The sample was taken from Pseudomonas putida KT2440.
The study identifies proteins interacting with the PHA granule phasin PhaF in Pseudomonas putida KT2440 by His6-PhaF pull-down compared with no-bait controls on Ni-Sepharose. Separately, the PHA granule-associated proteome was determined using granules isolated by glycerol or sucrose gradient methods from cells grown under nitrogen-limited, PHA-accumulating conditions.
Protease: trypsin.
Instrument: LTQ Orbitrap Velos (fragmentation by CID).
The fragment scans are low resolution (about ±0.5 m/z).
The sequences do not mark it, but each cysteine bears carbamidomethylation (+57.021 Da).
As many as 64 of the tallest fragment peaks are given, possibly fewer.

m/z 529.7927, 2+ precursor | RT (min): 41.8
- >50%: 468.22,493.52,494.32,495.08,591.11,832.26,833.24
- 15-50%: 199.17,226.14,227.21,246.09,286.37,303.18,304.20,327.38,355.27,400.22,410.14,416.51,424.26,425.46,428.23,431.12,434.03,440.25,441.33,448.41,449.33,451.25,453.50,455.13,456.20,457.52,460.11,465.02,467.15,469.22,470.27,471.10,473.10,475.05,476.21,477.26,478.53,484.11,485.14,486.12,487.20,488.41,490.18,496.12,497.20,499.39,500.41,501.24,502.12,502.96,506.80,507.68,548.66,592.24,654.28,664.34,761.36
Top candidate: LLAGLGETER (99%)
Modifications: none
Molecular formula: C45H79N13O16
Calculated monoisotopic mass: 1057.5768 Da
Error: -5.6 ppm
Backbone bonds with an ion: 6 of 9
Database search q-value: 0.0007
Source protein: Heme biosynthesis protein (PP_0189, Q88RE2)
Location: 376-385
Taxon: Pseudomonas putida
Precursor neutral mass: 1057.571 Da
Order not fixed by the main ion series: G6-E7, T8-R10
Assignments:
y5 591.11
y7 +GL 761.36
y8 +A 832.26
y8++ 416.51
y9++ +L 473.10
b2 +LL 227.21
b4 +AG 355.27
b5 +L 468.22
b7 +GE 654.28
a2 199.17
y5 isotope 592.24
y8 isotope 833.24